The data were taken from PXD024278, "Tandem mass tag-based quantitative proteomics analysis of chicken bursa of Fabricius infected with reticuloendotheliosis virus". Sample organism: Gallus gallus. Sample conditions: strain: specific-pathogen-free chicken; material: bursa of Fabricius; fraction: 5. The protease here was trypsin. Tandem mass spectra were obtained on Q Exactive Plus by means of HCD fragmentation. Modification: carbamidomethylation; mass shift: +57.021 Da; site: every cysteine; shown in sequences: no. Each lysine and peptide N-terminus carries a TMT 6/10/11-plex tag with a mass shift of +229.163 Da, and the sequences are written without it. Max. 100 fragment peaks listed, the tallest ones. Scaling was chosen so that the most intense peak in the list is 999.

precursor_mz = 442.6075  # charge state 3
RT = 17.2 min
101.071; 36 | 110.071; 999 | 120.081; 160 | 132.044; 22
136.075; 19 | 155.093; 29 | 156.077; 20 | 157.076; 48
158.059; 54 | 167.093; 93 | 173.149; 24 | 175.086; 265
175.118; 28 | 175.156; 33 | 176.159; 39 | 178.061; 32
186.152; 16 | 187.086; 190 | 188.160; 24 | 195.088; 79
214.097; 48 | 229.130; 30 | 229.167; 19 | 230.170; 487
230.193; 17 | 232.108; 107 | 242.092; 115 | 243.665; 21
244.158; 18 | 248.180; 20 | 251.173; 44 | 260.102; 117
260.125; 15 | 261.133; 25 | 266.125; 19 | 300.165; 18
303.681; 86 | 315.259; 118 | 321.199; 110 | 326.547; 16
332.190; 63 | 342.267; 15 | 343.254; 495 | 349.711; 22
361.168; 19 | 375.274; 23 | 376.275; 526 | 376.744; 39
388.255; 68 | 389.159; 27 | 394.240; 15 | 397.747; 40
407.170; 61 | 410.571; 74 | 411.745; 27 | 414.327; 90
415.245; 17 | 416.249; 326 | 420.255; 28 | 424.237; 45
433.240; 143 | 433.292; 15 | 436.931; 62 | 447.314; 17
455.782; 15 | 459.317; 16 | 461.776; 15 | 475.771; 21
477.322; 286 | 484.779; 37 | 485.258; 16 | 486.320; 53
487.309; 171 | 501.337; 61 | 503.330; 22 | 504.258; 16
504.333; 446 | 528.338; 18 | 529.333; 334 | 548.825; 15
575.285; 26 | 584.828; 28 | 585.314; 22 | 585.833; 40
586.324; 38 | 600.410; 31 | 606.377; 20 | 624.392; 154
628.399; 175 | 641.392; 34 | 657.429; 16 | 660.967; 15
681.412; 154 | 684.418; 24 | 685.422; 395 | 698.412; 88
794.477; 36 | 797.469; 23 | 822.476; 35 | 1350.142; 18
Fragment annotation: {"y1": 376.275, "y2": 504.333, "y3": 641.392, "y3^2": 321.199, "y4": 698.412, "y4^2": 349.711, "y6^2": 455.782, "b1": 416.249, "b2": 529.333, "b3": 628.399, "b4": 685.422, "b5": 822.476, "b5^2": 411.745, "b6^2": 475.771, "y2-H2O": 486.320, "y2-NH3": 487.309, "y2-NH3^2": 244.158, "a1": 388.255, "a2": 501.337, "a3": 600.410, "a4": 657.429, "prec-NH3^3": 436.931, "int GH-CO": 167.093, "int GH": 195.088, "int HQ": 266.125, "immonium Q": 101.071, "immonium H": 110.071, "cleaved tag": 230.170}
Match: WIVGHQK
Probability correct: 0.99
Molecular formula: C57[13C]8H102N14[15N]2O13 | Intensity explained: 54% | Backbone bonds with an ion: 6 of 6 | Source protein: CD109 antigen (CD109, A0A8V0X5U5)